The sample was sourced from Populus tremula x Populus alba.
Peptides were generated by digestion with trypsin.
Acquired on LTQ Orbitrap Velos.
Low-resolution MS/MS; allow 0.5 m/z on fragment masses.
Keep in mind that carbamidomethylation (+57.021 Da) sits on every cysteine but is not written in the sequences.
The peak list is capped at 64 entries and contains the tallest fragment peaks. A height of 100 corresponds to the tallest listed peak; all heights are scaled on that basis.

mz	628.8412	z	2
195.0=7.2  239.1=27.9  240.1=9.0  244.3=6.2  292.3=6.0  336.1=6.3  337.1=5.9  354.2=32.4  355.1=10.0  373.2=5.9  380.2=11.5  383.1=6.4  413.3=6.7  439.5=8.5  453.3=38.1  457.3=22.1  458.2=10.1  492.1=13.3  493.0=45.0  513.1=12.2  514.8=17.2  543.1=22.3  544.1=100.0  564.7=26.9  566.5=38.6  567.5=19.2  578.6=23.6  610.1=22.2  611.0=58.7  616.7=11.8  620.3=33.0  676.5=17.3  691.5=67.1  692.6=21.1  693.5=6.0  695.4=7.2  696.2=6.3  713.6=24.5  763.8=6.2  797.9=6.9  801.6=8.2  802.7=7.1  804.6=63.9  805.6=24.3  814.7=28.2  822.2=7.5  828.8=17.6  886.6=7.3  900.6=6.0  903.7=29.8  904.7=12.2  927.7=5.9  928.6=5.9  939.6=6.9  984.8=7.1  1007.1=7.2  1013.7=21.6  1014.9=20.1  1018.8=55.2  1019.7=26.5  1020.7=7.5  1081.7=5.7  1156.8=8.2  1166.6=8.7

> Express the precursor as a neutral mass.
A neutral mass of 1255.668 Da follows from (m/z − 1.00728) × 2.

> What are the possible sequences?
1) THDVIFSGRPK (confidence 0.99)

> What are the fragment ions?
239.1 b2 | 244.3 y2 | 336.1 b3-H2O | 354.2 b3 | 355.1 b3 iso1 | 439.5 y4-H2O | 453.3 b4 | 457.3 y4 | 566.5 b5 | 567.5 b5 iso1 | 578.6 y10 2+ | 620.3 parent-H2O 2+ | 691.5 y6 | 692.6 y6 iso1 | 695.4 b6-H2O | 713.6 b6 | 804.6 y7 | 805.6 y7 iso1 | 886.6 y8-NH3 | 903.7 y8 | 904.7 y8 iso1 | 1013.7 b9 | 1018.8 y9 | 1019.7 y9 iso1

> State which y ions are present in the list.
y2, y4, y6, y7, y8, y9 and y10.

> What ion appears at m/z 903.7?
m/z 903.7 is due to y8, that is, the last 8 residues (VIFSGRPK), charge 1+.

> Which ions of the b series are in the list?
b2, b3, b4, b5, b6 and b9.

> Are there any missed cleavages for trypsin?
There are none.